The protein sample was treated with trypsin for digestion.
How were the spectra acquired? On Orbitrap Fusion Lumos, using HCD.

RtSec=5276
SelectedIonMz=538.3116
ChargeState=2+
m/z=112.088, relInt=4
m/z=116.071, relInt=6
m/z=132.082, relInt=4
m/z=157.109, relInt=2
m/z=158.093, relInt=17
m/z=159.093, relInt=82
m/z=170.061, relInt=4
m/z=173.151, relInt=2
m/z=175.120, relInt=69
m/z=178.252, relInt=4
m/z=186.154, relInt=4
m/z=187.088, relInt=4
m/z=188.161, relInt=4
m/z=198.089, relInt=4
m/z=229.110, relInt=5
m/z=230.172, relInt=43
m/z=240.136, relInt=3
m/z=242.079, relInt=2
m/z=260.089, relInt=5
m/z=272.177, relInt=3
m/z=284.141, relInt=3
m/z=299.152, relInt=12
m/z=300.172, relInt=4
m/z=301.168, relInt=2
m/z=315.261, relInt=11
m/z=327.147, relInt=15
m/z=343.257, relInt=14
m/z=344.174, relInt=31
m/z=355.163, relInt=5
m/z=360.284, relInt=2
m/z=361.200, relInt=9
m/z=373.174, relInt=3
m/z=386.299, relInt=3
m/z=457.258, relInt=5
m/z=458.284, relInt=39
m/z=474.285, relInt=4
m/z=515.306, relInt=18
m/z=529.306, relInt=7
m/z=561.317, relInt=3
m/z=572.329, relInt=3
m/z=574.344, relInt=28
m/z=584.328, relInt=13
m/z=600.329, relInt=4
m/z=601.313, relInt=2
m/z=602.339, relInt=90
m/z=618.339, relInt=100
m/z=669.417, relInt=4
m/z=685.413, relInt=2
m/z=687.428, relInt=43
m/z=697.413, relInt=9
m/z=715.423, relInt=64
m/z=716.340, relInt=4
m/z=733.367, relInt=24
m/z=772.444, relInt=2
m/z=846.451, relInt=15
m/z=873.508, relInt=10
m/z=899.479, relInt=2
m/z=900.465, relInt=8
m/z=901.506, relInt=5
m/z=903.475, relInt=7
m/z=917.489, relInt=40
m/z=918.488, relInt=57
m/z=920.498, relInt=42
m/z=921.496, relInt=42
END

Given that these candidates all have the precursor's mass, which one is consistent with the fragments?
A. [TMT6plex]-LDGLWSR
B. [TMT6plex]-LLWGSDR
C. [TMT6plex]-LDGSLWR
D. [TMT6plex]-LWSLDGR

The peptide is [TMT6plex]-LDGSLWR (C). Matched fragment ions of the b and y series: 8 for A, 4 for B, 12 for C and 4 for D.

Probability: 99%
Fragment assignments: y5 618.339; b4 602.339; imm. W 159.093; y1 175.120; b5 715.423; a5 687.428; cleaved tag 230.172; b2 458.284; y2-NH3 344.174; a4 574.344; y6 733.367; b3 515.306; y1-NH3 158.093; b1 343.257; b4-H2O 584.328; a1 315.261; a6 873.508; b5-H2O 697.413; y2 361.200; parent-H2O++ 529.306; internal DGS 260.089; y3-NH3 457.258; b6 901.506; y6-NH3 716.340; y5-H2O 600.329; internal LW 300.172; imm. R-NH3 112.088; y3 474.285; internal LW-CO 272.177; y4 561.317; internal DGSL 373.174; y5-NH3 601.313; y1-H2O 157.109; internal DGS-H2O 242.079